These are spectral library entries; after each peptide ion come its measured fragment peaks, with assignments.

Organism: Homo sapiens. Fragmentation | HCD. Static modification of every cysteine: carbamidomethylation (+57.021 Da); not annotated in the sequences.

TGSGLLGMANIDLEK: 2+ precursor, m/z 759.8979
120.0815 2
129.1029 7 y1-H2O
130.0870 4 y1-NH3
136.0760 4
143.1186 4 internal-GL-CO
147.1133 7 y1
159.0772 6 b2
171.1135 3 internal-GL
185.1656 5
215.1402 4
227.1396 3
228.0986 3 b3-H2O
228.1349 2 internal-NI
240.1352 3
246.1093 3 b3
258.1458 12 y2-H2O
270.1461 2
272.1612 2
276.1567 6 y2
284.0108 3
285.1206 13 b4-H2O
287.1727 5
299.0630 3
303.1306 9 b4
314.1709 5
315.1674 5 internal-GSGL
326.1841 3
353.1828 4
370.2097 8
371.1924 8
380.1955 5
388.2202 24 a5
389.2405 10 y3
398.2046 24 b5-H2O
416.2151 19 b5
428.2542 3
466.2669 3
470.2113 3
471.9883 3
484.2780 5
487.2363 4 y4-NH3
493.2804 5
501.3065 9 a6
504.2682 19 y4
511.2905 17 b6-H2O
529.3013 6 b6
550.3005 3
568.3140 5 b7-H2O
602.2664 3
617.3536 6 y5
698.3226 3
699.3470 3 b8-H2O
715.3482 5
717.3638 3 b8
731.3970 12 y6
750.8935 3 p-H2O²⁺
802.4326 26 y7
844.3871 3
933.4719 17 y8
990.4957 100 y9
1092.5591 3
1103.5803 54 y10
1216.6672 6 y11
1273.6761 4 y12
Conf.: 99%

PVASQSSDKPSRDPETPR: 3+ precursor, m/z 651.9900
133.1650 1
167.0552 3
169.1332 37 a2
197.1282 20 b2
239.0950 4
268.1648 14 b3
273.0256 2
284.0092 5
285.0091 4
299.0596 3
313.0241 3
341.0153 2
355.0697 26
359.0281 45
373.2180 3 y3
429.0885 28
430.0852 5
509.9927 3
527.7661 3 y9²⁺
574.3729 3
586.6183 14 y16³⁺
591.8142 48 y10²⁺
599.3133 43 y5
619.6432 13 y17³⁺
636.7758 3
645.9859 13 p-H2O³⁺
678.3288 13 b13²⁺
736.3617 16 y13²⁺
772.3446 10 b8
800.3907 6 y14²⁺
843.9044 34 y15²⁺
870.4283 4
870.9174 5 y16-NH3²⁺
879.4244 100 y16²⁺
928.9584 13 y17²⁺
1091.3440 3
1159.5389 15
1196.4712 3
1469.0867 3
1858.3798 4
Conf.: 99%

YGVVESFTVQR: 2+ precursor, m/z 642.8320
101.0714 11 Imm-Q
102.0553 9 Imm-E
110.0716 14
120.0810 21 Imm-F
127.0867 8
129.1024 16 internal-GV-CO
130.0865 5
133.0432 5
136.0758 61 Imm-Y
137.1165 27
143.1179 7
147.1127 5
155.0818 10
155.1282 7
157.0973 6 internal-GV
157.1335 5
169.1334 8
171.1493 15 internal-VV-CO
173.0922 17
173.1285 18 internal-TV-CO
175.1194 26 y1
183.1129 6 internal-TV-H2O
185.0920 5
185.1281 8
185.1646 4
187.1079 7
193.0975 11 a2
194.1384 5
197.1286 11
199.1441 8 internal-VV
201.0869 17
201.1235 20 internal-TV
211.1440 5
215.1387 5
221.0921 82 b2
228.1348 5 internal-VQ
229.1179 13 internal-VE
242.1565 5
244.1659 6
256.1658 7 internal-GVV
270.1089 6
275.1388 13
286.1488 7 y2-NH3
288.1184 6
292.1656 5 a3
303.1783 9 y2
320.1606 60 b3
389.2274 5
391.2347 8
402.2475 7 y3
449.2033 5
503.2968 16 y4
590.8580 4
599.3657 10
650.3625 19 y5
737.3947 73 y6
770.4294 6
848.4263 10 y7-H2O
866.4370 100 y7
885.4554 13
965.5062 76 y8
1064.5775 7 y9
1085.5673 9
1121.5948 17 y10
Conf.: 99%

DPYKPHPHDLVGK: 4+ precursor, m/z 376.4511
110.0731 15 Imm-H
115.0887 4
125.0732 4
129.1041 77 y1-H2O
130.0880 16 y1-NH3
136.0775 26 Imm-Y
141.1043 4
147.1149 18 y1
166.0633 19
167.0838 6
185.0945 27 a2
186.1261 12 y2-H2O
187.1102 8 y2-NH3
195.0795 4 b2-H2O
196.9691 4
201.1262 12
204.1371 61 y2
207.1268 18
213.0901 7 b2
213.9947 5
229.1218 5
233.1318 15
235.1220 66
247.1479 2
253.0962 5
256.0068 8
261.1272 4
266.0027 6
271.1113 5
273.0337 4
274.0167 6
284.0129 100
292.1694 10
303.2065 39 y3
313.0286 48
350.1507 18 internal-PHD
363.2184 6 internal-KPH
383.2203 9 y7²⁺
391.2151 4
415.2300 2
416.2924 9 y4
429.2315 5
451.7558 2 y8²⁺
463.2382 7 internal-PHDL
486.7453 16 b8²⁺
500.2779 5 y9²⁺
526.2864 10 internal-YKPH
531.3229 12 y5
543.2897 6
544.2669 5
544.7633 5
562.3063 8 internal-PHDLV
584.2646 17 internal-PHPHD
623.3369 7 internal-PYKPH
668.3775 10 y6
669.3728 4
712.3610 6
738.3682 5 b6
747.4232 4 y7-H2O
765.4353 46 y7
853.4362 2
875.4292 5
999.5420 5 y9
1000.5575 2
Conf.: 99%